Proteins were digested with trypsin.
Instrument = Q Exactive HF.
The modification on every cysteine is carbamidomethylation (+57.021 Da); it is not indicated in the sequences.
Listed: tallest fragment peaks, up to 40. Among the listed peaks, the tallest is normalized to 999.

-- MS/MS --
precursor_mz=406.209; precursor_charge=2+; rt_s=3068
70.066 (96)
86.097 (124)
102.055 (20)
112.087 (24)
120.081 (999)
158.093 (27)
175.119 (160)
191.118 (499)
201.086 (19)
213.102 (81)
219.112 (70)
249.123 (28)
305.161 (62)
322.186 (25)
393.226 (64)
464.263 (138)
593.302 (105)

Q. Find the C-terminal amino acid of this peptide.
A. Arginine [R].

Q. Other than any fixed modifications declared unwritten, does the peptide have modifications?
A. No reportable modification.

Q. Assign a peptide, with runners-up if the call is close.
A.
1) AFEAAFR	0.99

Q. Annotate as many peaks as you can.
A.
  102.055 imm E
  112.087 imm R-NH3
  120.081 imm F
  158.093 y1-NH3
  175.119 y1
  191.118 a2
  201.086 int. EA
  219.112 b2
  305.161 y2-NH3
  322.186 y2
  393.226 y3
  464.263 y4
  593.302 y5

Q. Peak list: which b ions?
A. b2.

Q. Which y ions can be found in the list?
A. y1, y2, y3, y4 and y5.